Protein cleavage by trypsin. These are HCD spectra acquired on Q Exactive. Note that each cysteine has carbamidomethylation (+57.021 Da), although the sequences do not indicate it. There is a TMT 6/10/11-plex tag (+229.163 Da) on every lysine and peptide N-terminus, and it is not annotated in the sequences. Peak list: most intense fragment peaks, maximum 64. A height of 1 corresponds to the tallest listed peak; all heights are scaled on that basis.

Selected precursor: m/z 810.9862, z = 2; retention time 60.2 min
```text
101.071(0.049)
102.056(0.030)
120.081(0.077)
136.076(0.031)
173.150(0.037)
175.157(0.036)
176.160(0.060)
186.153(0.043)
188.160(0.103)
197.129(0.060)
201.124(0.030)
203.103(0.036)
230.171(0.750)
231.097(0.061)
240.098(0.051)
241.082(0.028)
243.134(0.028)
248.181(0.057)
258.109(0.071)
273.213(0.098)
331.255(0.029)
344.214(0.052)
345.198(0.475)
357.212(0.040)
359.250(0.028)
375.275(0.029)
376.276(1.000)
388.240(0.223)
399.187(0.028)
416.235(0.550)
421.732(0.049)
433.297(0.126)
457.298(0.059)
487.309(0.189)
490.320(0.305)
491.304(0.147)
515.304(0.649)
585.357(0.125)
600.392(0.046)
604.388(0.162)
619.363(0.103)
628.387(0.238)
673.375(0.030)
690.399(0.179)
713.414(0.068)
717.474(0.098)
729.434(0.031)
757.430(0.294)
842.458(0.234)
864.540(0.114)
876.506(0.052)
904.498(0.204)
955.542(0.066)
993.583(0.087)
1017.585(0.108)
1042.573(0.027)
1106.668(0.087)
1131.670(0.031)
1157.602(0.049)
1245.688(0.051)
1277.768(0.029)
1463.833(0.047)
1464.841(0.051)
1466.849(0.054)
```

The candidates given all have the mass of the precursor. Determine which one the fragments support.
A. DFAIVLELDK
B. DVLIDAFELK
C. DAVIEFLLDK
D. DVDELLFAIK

It is C, DAVIEFLLDK. Matched b and y ions by option: 6 for A, 3 for B, 15 for C and 3 for D.

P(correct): 0.99
Fragment annotation:
376.276 → y1
491.304 → y2
604.388 → y3
717.474 → y4
864.540 → y5
993.583 → y6
1106.668 → y7
345.198 → b1
416.235 → b2
515.304 → b3
628.387 → b4
757.430 → b5
904.498 → b6
1017.585 → b7
1245.688 → b9
359.250 → y1-NH3
388.240 → a2
487.309 → a3
600.392 → a4
729.434 → a5
876.506 → a6
243.134 → internal IE
102.056 → Imm-E
120.081 → Imm-F
230.171 → whole tag